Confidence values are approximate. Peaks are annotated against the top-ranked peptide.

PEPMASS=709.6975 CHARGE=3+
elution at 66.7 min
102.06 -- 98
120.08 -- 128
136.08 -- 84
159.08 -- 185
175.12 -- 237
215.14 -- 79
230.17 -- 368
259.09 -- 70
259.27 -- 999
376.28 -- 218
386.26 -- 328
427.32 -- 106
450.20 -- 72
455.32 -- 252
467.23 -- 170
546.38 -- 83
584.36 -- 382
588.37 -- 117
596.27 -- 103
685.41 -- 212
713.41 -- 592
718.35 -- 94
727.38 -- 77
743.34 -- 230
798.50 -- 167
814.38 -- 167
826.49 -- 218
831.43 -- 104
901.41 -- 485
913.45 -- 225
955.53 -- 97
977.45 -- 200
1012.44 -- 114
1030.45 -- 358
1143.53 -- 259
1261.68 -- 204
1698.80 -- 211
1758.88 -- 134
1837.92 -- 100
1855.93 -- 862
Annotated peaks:
y1	175.12
y3	467.23
y4	596.27
y5	743.34
y6	814.38
y7	901.41
y8	1030.45
y9	1143.53
y12	1758.88
y13	1855.93
b2	159.08
y3-NH3	450.20
y8-H2O	1012.44
y13-H2O	1837.92
int. EE	259.09
int. PK(+229.16)-CO	427.32
int. PK(+229.16)	455.32
int. PK(+229.16)E	584.36
int. PK(+229.16)EE	713.41
int. PK(+229.16)EEL	826.49
int. PK(+229.16)EELE	955.53
E immonium	102.06
F immonium	120.08
Y immonium	136.08
tag ion	230.17
Possible peptides:
1) SALPK(+229.16)EELESAFEYER	99%
Modifications: a TMT 6/10/11-plex tag on K5
Formula: C92[13C]4H148N21[15N]O32
Theoretical neutral mass: 2126.0735 Da
Cleavages seen: 11 of 15
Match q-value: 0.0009
Protein match: Spore coat protein I (cotI, O34656)
Location: 332-347
Species: Bacillus subtilis
Order not shown by the fragments: S1-A2, K5-E7, Y14-E15

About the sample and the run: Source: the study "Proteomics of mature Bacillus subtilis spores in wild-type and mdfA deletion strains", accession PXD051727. Species sampled: Bacillus subtilis PY79. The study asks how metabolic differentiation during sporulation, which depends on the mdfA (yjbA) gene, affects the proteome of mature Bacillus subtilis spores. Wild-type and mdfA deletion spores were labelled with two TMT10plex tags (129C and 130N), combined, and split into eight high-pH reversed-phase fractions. Recorded for this sample: strain: PY79; material: mature spores; extract: high pH reversed-phase peptide fraction; fraction: 1. Peptides were produced with trypsin as the protease. Acquisition was done on Orbitrap Fusion.